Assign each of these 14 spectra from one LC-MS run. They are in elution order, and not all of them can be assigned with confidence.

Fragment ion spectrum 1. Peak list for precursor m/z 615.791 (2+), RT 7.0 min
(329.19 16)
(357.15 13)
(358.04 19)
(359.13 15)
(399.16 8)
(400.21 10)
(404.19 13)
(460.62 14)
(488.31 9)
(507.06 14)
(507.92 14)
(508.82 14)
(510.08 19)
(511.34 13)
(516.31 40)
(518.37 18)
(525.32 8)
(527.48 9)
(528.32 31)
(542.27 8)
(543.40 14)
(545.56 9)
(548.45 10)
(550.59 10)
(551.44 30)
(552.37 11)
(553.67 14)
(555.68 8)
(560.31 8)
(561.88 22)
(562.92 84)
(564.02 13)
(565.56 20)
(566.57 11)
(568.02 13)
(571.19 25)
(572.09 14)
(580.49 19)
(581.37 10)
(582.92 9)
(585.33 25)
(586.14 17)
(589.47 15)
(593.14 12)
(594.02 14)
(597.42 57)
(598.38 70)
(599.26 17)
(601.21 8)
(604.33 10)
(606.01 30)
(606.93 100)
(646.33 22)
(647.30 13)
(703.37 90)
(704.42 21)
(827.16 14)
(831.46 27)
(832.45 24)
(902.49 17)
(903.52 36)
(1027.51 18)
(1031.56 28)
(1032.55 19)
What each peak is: 329.19 is b(3) | 400.21 is b(4) | 404.19 is y(4) | 511.34 is b(5)-NH3 | 516.31 is y(11) 2+ | 518.37 is y(5) | 528.32 is b(5) | 580.49 is y(12) 2+ | 585.33 is b(6) | 589.47 is y(6) | 606.93 is parent-H2O 2+ | 646.33 is y(7) | 703.37 is y(8) | 704.42 is y(8) M+1 | 831.46 is y(9) | 902.49 is y(10) | 1027.51 is b(11) | 1031.56 is y(11) | 1032.55 is y(11) M+1
Best match: AQQ(deam)AQGGANAEGK (80%); else AQQAQ(deam)GGANAEGK (15%)
Too few site-determining ions to place the modification firmly.
Protein match: Chaperone protein DnaK (dnaK, P17820)

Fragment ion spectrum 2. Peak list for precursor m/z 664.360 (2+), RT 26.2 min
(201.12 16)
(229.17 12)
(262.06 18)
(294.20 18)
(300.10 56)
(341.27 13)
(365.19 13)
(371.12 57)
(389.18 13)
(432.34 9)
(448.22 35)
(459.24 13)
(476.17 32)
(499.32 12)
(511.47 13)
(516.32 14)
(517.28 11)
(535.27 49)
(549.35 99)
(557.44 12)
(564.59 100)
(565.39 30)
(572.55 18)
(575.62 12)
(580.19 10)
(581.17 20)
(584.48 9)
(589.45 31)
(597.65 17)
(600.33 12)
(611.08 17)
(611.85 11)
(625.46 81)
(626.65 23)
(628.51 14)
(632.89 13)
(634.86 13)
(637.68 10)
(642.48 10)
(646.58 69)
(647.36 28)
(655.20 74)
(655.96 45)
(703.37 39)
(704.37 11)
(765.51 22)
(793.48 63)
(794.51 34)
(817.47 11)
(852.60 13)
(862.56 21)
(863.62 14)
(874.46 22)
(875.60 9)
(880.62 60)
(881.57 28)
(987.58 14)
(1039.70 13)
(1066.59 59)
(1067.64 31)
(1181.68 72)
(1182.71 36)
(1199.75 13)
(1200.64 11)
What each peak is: 262.06 is y(2) | 341.27 is b(3) | 448.22 is y(3) | 511.47 is b(5) | 535.27 is y(4) | 572.55 is y(10) 2+ | 625.46 is b(6) | 626.65 is b(6) M+1 | 655.20 is parent-H2O 2+ | 703.37 is y(6) | 704.37 is y(6) M+1 | 765.51 is a(8) | 793.48 is b(8) | 794.51 is b(8) M+1 | 817.47 is y(7) | 862.56 is b(9)-H2O | 863.62 is b(9)-H2O M+1 | 874.46 is y(8) | 875.60 is y(8) M+1 | 880.62 is b(9) | 881.57 is b(9) M+1 | 987.58 is y(9) | 1066.59 is b(10) | 1067.64 is b(10) M+1 | 1181.68 is b(11) | 1182.71 is b(11) M+1
Best match: AIRIGNPASWDK (99%)
Protein match: Threonine synthase (thrC, P04990)

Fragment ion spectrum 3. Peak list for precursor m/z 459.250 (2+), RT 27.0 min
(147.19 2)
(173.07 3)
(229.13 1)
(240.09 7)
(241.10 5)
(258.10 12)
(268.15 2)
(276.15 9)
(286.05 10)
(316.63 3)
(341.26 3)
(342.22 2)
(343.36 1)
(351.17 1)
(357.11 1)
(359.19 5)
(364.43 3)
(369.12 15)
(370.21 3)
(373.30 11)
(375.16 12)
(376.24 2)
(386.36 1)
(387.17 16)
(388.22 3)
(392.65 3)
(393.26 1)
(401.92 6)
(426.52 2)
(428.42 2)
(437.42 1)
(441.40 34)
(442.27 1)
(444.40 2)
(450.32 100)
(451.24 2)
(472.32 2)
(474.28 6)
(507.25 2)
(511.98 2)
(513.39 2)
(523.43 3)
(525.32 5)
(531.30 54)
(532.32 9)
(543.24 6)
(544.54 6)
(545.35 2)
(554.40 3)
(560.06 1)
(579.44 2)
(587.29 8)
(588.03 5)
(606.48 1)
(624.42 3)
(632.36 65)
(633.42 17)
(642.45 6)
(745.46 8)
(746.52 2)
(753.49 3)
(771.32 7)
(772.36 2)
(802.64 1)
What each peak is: 147.19 is y(1) | 173.07 is b(2) | 258.10 is a(3) or y(2)-H2O | 276.15 is y(2) | 286.05 is b(3) | 316.63 is y(6) 2+ | 359.19 is a(4) | 369.12 is b(4)-H2O | 373.30 is y(7) 2+ | 375.16 is y(3) | 376.24 is y(3) M+1 | 387.17 is b(4) | 388.22 is b(4) M+1 | 401.92 is y(8) 2+ | 450.32 is parent-H2O 2+ | 474.28 is y(4) | 525.32 is b(6)-H2O | 531.30 is y(5) | 532.32 is y(5) M+1 | 543.24 is b(6) | 624.42 is b(7)-H2O | 632.36 is y(6) | 633.42 is y(6) M+1 | 642.45 is b(7) | 745.46 is y(7) | 746.52 is y(7) M+1 | 753.49 is b(8)-H2O | 771.32 is b(8) | 772.36 is b(8) M+1
Best match: N(deam)GLTGVVEK (99%)
Protein match: Uncharacterized protein YkvS (ykvS, O31684)

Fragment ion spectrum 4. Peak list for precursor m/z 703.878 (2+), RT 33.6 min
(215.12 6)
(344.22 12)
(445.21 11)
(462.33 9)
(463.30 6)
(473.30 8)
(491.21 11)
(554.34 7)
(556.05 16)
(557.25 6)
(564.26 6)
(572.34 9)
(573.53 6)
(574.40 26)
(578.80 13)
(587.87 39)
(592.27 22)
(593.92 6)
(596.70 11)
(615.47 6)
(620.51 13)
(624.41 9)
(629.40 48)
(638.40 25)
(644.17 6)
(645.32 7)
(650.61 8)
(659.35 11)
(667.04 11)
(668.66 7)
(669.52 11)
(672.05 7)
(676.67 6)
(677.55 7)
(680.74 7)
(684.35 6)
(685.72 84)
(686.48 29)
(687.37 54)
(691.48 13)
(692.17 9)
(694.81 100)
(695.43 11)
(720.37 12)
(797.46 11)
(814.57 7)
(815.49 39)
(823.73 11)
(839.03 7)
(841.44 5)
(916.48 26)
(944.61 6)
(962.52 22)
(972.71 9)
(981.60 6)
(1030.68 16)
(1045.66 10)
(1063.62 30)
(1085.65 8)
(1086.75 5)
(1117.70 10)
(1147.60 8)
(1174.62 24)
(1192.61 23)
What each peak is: 344.22 is b(3) | 445.21 is b(4) | 491.21 is y(5) | 564.26 is a(5) | 572.34 is y(6)-H2O | 574.40 is b(5)-H2O | 587.87 is b(11) 2+ or y(11)-H2O 2+ | 592.27 is b(5) | 629.40 is b(12)-H2O 2+ | 638.40 is b(12) 2+ | 687.37 is y(7) | 694.81 is parent-H2O 2+ | 720.37 is b(6) | 797.46 is y(8)-H2O | 815.49 is y(8) | 916.48 is b(8) | 944.61 is y(9)-H2O | 962.52 is y(9) | 1030.68 is b(9) | 1045.66 is y(10)-H2O | 1063.62 is y(10) | 1117.70 is b(10) | 1174.62 is b(11) | 1192.61 is y(11)
Best match: TLETFKPVNSGTL (99%)
Protein match: NADH dehydrogenase-like protein YjlD (yjlD, P80861)

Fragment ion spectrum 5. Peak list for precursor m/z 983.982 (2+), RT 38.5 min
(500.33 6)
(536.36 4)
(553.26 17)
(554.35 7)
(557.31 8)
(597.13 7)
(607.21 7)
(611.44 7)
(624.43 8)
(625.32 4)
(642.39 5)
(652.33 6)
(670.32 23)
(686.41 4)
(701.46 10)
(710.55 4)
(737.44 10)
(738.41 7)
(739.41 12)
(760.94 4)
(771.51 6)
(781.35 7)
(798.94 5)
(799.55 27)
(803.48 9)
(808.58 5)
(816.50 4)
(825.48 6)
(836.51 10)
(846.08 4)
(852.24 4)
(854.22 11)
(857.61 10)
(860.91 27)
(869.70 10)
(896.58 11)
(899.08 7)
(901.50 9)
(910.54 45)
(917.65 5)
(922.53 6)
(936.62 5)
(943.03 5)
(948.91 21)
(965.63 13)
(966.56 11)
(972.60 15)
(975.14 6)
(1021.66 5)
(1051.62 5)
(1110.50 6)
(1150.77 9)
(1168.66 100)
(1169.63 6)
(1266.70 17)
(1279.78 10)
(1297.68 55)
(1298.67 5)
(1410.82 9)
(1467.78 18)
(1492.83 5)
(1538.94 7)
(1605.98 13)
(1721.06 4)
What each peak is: 500.33 is b(5) | 536.36 is y(9) 2+ | 557.31 is b(6) | 642.39 is a(7) | 652.33 is b(7)-H2O | 670.32 is b(7) | 701.46 is y(6) | 771.51 is a(8) | 781.35 is b(8)-H2O | 799.55 is b(8) | 803.48 is b(15) 2+ | 857.61 is y(7) | 896.58 is b(9) | 899.08 is y(16) 2+ | 910.54 is b(17) 2+ | 948.91 is y(17) 2+ | 972.60 is y(8) | 975.14 is parent-H2O 2+ | 1110.50 is b(11) | 1150.77 is y(10)-H2O | 1168.66 is y(10) | 1169.63 is y(10) M+1 | 1266.70 is b(12) | 1279.78 is y(11)-H2O | 1297.68 is y(11) | 1298.67 is y(11) M+1 | 1410.82 is y(12) | 1467.78 is y(13) | 1492.83 is b(14) | 1538.94 is y(14) | 1605.98 is b(15) | 1721.06 is b(16)
Best match: AVEEAGIEPVDRPEIDVE (99%)
Protein match: Trigger factor (tig, P80698)

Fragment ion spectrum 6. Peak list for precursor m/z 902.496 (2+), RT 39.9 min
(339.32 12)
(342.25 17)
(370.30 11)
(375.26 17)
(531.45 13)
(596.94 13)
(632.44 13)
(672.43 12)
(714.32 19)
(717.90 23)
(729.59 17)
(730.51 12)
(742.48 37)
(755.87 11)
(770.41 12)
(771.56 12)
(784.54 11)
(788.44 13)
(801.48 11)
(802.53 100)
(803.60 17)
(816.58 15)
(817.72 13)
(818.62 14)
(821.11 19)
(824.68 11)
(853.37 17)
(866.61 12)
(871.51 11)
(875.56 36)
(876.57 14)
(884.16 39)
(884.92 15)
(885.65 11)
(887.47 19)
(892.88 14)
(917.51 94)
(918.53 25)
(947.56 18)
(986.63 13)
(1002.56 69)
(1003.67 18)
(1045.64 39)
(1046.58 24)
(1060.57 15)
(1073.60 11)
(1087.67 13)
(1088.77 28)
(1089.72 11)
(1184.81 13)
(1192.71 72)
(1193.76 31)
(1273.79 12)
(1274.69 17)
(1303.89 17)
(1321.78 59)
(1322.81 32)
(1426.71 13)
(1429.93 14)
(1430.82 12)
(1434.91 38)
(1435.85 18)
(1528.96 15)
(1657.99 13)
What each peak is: 342.25 is a(4) | 370.30 is b(4) | 375.26 is y(3) | 531.45 is y(5) | 596.94 is y(11) 2+ | 632.44 is y(6) | 717.90 is y(13) 2+ | 742.48 is b(7)-NH3 | 784.54 is y(8)-H2O | 802.53 is y(8) | 803.60 is y(8) M+1 | 824.68 is y(15) 2+ | 887.47 is b(8) | 917.51 is y(9) | 918.53 is y(9) M+1 | 1002.56 is b(9) | 1003.67 is b(9) M+1 | 1045.64 is y(10) | 1046.58 is y(10) M+1 | 1192.71 is y(11) | 1193.76 is y(11) M+1 | 1273.79 is b(12) | 1321.78 is y(12) | 1322.81 is y(12) M+1 | 1429.93 is b(14) | 1430.82 is b(14) M+1 | 1434.91 is y(13) | 1435.85 is y(13) M+1 | 1528.96 is b(15) | 1657.99 is b(16)
Best match: VGNVIEFKN(deam)GLTGVVEK (99%)
Protein match: Uncharacterized protein YkvS (ykvS, O31684)

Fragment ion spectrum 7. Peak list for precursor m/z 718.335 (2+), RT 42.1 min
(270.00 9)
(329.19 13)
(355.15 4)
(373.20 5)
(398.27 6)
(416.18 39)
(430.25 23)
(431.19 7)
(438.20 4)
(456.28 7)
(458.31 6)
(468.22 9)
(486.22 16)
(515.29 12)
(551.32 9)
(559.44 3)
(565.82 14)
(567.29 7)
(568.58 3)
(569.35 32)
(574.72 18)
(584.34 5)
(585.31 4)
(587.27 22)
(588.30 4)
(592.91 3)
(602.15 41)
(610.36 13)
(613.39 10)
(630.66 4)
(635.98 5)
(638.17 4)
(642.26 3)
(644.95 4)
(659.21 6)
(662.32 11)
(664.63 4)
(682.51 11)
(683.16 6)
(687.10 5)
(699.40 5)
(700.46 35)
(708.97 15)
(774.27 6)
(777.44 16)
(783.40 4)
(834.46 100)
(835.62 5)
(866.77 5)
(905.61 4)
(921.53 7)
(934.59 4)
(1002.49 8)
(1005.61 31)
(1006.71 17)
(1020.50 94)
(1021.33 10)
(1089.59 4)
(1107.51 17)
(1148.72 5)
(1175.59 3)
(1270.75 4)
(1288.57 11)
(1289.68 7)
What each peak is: 270.00 is b(3)-H2O | 329.19 is y(3) | 416.18 is y(4) or b(4) | 515.29 is y(5) | 565.82 is y(10)-H2O 2+ | 574.72 is y(10) 2+ | 584.34 is b(5)-H2O | 602.15 is b(5) | 610.36 is y(11) 2+ | 642.26 is b(6)-NH3 | 659.21 is b(6) | 662.32 is y(6) | 774.27 is b(7) | 777.44 is y(7) | 834.46 is y(8) | 835.62 is y(8) M+1 | 1020.50 is y(9) | 1021.33 is y(9) M+1 | 1089.59 is b(10)-H2O | 1107.51 is b(10)
Best match: DTAQWGDFVSGPR (99%)
Protein match: Ketol-acid reductoisomerase (NADP(+)) (ilvC, P37253)

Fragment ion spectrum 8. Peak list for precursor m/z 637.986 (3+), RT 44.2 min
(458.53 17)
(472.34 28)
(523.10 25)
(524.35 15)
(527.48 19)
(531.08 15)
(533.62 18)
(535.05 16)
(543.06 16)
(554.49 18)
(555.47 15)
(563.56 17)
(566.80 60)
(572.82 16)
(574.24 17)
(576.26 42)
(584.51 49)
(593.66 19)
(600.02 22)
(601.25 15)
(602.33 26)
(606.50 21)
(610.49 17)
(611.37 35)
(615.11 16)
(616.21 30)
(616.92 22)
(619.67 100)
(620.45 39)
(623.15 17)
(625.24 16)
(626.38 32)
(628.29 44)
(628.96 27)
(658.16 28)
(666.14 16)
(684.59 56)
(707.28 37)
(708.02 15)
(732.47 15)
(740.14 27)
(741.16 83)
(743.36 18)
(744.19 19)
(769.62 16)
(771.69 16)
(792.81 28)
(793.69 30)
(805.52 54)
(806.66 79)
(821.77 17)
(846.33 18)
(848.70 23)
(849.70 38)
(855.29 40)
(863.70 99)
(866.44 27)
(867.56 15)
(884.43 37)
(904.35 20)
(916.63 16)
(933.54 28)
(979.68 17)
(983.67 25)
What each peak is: 527.48 is y(5) | 554.49 is b(10) 2+ | 576.26 is y(15) 3+ | 616.21 is b(6) | 684.59 is y(12) 2+ | 741.16 is y(13) 2+ | 805.52 is y(7) | 806.66 is y(14) 2+ | 855.29 is b(15) 2+ | 863.70 is y(15) 2+ | 866.44 is b(8) | 867.56 is b(8) M+1 | 933.54 is y(8) | 979.68 is b(9)
Best match: DANMLAHLLQYDSVHGK (99%)
Protein match: Glyceraldehyde-3-phosphate dehydrogenase 1 (gapA, P09124)

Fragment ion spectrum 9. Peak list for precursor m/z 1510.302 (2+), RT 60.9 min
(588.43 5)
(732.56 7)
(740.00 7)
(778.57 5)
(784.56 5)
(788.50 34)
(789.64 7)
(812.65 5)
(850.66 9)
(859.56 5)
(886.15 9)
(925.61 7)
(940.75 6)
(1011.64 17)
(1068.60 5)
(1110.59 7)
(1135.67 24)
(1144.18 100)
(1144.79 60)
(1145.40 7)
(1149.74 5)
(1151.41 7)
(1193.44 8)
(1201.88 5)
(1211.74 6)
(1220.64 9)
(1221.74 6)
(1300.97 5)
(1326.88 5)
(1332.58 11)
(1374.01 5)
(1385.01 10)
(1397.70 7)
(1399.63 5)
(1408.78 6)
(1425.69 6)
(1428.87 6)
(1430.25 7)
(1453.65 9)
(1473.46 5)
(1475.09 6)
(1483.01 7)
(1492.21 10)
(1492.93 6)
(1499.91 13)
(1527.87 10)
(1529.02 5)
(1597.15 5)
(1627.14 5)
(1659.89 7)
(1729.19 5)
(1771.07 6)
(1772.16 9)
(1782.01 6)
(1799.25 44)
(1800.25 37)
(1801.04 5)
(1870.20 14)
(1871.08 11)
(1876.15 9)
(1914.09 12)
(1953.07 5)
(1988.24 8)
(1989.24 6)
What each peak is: 588.43 is y(6) | 732.56 is b(6) | 788.50 is y(8) | 789.64 is y(8) M+1 | 925.61 is b(8)-NH3 | 1144.18 is y(21) 2+ | 1144.79 is y(11) | 1201.88 is y(22) 2+ | 1220.64 is b(10) | 1221.74 is b(10) M+1 | 1300.97 is y(12) | 1332.58 is y(24) 2+ | 1428.87 is y(13) | 1453.65 is y(26) 2+ | 1527.87 is y(14) | 1529.02 is y(14) M+1 | 1627.14 is y(15) | 1782.01 is y(17)-NH3 | 1799.25 is y(17) | 1800.25 is y(17) M+1 | 1914.09 is y(18) | 1988.24 is b(17) | 1989.24 is b(17) M+1
Best match: ILENFDPIYDATVVQRLQDAEAVTIGK selected as M+1 (85%); else ILEN(deam)FDPIYDATVVQRLQDAEAVTIGK (10%)
The extra dalton could be deamidation or an isotope peak.
Protein match: Glutamyl-tRNA(Gln) amidotransferase subunit A (gatA, O06491)

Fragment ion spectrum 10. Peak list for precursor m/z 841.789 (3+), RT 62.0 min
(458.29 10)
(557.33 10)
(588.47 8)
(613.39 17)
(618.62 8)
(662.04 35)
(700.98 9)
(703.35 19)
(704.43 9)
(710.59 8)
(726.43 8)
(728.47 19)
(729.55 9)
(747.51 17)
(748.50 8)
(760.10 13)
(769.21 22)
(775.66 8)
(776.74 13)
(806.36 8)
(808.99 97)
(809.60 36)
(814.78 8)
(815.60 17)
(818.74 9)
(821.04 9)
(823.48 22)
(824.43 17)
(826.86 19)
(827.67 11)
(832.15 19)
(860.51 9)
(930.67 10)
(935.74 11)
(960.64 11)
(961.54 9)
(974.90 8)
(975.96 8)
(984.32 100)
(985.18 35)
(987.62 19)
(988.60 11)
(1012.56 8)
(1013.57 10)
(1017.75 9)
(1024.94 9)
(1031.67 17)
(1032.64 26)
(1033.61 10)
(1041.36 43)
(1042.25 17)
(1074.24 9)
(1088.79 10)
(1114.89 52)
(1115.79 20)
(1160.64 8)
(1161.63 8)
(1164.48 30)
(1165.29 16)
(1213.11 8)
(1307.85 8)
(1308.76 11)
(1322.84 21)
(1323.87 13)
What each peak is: 557.33 is b(5) | 613.39 is y(11) 2+ | 662.04 is y(12) 2+ | 747.51 is y(7) | 748.50 is y(7) M+1 | 769.21 is y(14) 2+ | 808.99 is y(22) 3+ | 826.86 is y(15) 2+ | 860.51 is y(8) | 935.74 is y(17) 2+ | 984.32 is y(18) 2+ | 987.62 is b(9) | 988.60 is b(9) M+1 | 1017.75 is b(19) 2+ | 1041.36 is y(19) 2+ | 1074.24 is b(20) 2+ | 1088.79 is y(10) | 1114.89 is y(20) 2+ | 1164.48 is y(21) 2+ | 1213.11 is y(22) 2+ | 1322.84 is y(12) | 1323.87 is y(12) M+1
Best match: VPVFNPAFDITPHDLISGIITEK (99%)
Protein match: Methylthioribose-1-phosphate isomerase (mtnA, O31662)

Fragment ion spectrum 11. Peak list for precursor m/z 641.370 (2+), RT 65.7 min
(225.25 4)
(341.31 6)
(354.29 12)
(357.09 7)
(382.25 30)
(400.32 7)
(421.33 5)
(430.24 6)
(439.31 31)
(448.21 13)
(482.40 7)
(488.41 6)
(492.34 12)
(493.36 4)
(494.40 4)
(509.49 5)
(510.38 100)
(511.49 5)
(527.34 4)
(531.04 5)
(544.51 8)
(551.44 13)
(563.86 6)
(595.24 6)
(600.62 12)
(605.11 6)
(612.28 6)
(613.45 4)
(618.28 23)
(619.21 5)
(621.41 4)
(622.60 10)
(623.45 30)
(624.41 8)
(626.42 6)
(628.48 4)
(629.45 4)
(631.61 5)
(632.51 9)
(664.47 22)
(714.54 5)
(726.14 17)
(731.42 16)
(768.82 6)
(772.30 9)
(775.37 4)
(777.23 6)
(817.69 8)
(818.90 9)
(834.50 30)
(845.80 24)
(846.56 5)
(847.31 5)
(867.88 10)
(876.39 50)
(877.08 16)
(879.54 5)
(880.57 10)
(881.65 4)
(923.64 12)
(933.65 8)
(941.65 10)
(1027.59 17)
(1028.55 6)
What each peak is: 341.31 is b(3) | 421.33 is b(4)-NH3 | 430.24 is y(4)-H2O | 448.21 is y(4) | 551.44 is b(5) | 618.28 is y(6) | 619.21 is y(6) M+1 | 632.51 is parent-H2O 2+ | 664.47 is b(6) | 731.42 is y(7) | 834.50 is b(8) | 923.64 is y(9)-H2O | 933.65 is b(9) | 941.65 is y(9)
Best match: LNIPIIGIVDTN (60%); else another sequence or form (40%)

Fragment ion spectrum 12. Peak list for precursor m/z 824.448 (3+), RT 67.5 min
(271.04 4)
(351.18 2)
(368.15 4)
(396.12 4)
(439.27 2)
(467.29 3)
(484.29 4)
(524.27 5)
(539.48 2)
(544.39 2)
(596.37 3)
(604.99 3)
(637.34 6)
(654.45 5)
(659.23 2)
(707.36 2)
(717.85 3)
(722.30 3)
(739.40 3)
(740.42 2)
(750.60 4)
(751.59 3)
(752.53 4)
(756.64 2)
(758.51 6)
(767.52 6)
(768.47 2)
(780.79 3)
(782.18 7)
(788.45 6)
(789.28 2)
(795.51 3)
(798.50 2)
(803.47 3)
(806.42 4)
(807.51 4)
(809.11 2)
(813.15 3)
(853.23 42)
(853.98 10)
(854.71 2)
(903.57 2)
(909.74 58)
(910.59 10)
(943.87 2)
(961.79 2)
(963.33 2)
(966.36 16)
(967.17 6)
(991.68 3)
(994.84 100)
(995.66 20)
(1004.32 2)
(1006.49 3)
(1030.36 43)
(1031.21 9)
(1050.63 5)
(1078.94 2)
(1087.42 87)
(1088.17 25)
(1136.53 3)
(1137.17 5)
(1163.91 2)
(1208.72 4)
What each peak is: 467.29 is b(6)-NH3 | 484.29 is b(6) | 654.45 is b(8) | 767.52 is b(9) | 768.47 is b(9) M+1 | 788.45 is y(6) | 789.28 is y(6) M+1 | 853.23 is y(15) 2+ | 903.57 is y(7) | 909.74 is y(16) 2+ | 966.36 is y(17) 2+ | 994.84 is y(18) 2+ | 1030.36 is y(19) 2+ | 1050.63 is y(8) | 1087.42 is y(20) 2+ | 1208.72 is y(10)
Best match: AGAVNAGLLAAQILSAFDED(cam)LARK (35%); else AGAVNAGLLAAQILSAFDE(cam)DLARK (20%); else AGAVNAGLLAAQILSAFDEDLARK(cam) (5%); else another sequence or form (40%)
Too few site-determining ions to place the modification firmly.

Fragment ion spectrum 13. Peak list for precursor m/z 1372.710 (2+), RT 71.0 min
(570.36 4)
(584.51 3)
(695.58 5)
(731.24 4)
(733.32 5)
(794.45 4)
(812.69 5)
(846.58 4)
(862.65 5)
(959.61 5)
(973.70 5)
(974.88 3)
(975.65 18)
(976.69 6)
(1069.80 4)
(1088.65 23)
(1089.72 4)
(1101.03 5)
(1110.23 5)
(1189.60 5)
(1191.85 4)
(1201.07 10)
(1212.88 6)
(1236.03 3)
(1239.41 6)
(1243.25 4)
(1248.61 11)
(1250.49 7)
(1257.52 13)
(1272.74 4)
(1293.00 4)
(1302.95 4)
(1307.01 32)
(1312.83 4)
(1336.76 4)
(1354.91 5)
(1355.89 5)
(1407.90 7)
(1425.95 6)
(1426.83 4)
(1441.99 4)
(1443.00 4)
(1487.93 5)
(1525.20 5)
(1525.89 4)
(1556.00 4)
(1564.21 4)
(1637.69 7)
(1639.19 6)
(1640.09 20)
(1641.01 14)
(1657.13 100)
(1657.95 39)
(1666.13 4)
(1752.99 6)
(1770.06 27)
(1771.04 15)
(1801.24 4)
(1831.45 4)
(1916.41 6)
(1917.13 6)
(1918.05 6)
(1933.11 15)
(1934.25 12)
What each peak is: 695.58 is b(6)-H2O | 794.45 is b(7)-H2O | 812.69 is b(7) | 973.70 is y(8) | 974.88 is y(8) M+1 | 975.65 is b(8) | 976.69 is b(8) M+1 | 1088.65 is b(9) | 1089.72 is b(9) M+1 | 1189.60 is y(10) | 1201.07 is b(20) 2+ | 1257.52 is b(21) 2+ | 1307.01 is b(22) 2+ | 1425.95 is b(12)-NH3 | 1426.83 is b(12)-NH3 M+1 | 1556.00 is b(13) | 1657.13 is y(14) | 1657.95 is y(14) M+1 | 1752.99 is y(15)-NH3 | 1770.06 is y(15) | 1771.04 is y(15) M+1 | 1933.11 is y(16) | 1934.25 is y(16) M+1
Best match: ELDILEVYLPEQLSEEELRTIVN (90%)
Protein match: Uncharacterized protein YqeY (yqeY, P54464)

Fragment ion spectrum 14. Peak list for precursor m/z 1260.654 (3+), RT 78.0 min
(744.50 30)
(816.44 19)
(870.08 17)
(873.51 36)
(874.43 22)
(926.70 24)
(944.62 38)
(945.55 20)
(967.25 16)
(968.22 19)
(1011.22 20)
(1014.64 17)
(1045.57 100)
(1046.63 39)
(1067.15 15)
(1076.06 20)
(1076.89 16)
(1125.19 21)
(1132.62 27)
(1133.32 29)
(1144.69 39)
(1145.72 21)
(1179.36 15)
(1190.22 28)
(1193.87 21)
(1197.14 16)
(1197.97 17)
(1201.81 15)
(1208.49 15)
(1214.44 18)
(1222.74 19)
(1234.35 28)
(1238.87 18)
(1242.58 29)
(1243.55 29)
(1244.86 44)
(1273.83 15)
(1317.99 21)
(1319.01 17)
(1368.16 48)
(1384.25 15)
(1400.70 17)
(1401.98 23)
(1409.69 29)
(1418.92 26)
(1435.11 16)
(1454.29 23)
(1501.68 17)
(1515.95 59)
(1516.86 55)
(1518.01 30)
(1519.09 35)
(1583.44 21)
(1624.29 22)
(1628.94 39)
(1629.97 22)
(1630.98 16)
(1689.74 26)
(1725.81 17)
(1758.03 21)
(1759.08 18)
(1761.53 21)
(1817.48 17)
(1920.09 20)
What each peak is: 744.50 is y(7) | 816.44 is b(8) | 870.08 is b(17) 2+ | 873.51 is y(8) | 874.43 is y(8) M+1 | 926.70 is b(18) 2+ | 944.62 is y(9) | 945.55 is y(9) M+1 | 967.25 is b(19)-H2O 2+ | 1014.64 is b(10) | 1045.57 is y(10) | 1046.63 is y(10) M+1 | 1067.15 is b(21)-H2O 2+ | 1076.06 is b(21) 2+ | 1132.62 is b(22) 2+ | 1144.69 is y(11) | 1145.72 is y(11) M+1 | 1190.22 is b(23) 2+ | 1273.83 is y(12) | 1368.16 is b(26) 2+ | 1418.92 is b(27) 2+ | 1454.29 is b(28) 2+ | 1516.86 is y(14) | 1518.01 is y(14) M+1 | 1519.09 is b(29) 2+ | 1583.44 is b(30) 2+ | 1817.48 is b(35) 2+
Best match: LN(deam)GGAM(ox)RVPTPNVSLVDLVAELN(deam)QEVTAEEVNAALK (65%); else LN(deam)GGAM(ox)RVPTPNVSLVDLVAELNQ(deam)EVTAEEVNAALK (10%); else LNGGAM(ox)R(cit)VPTPNVSLVDLVAELN(deam)QEVTAEEVNAALK (5%); else another sequence or form (20%)
Too few site-determining ions to place the modification firmly.

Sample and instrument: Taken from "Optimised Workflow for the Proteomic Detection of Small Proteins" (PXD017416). The biological material was derived from Bacillus subtilis subsp. subtilis str. 168. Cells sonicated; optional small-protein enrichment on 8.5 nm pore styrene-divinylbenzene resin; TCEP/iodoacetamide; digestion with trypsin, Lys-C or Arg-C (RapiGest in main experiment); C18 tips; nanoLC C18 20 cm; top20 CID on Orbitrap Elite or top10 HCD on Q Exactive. Conditions of this sample: strain: 168 trp+; material: cells (intracellular proteins); extract: Lys-C digest; method: LTQ Orbitrap Elite, CID. The protein sample was treated with trypsin for digestion. Fragmented by CID. Fragments were measured at unit resolution, so match them within 0.5 m/z.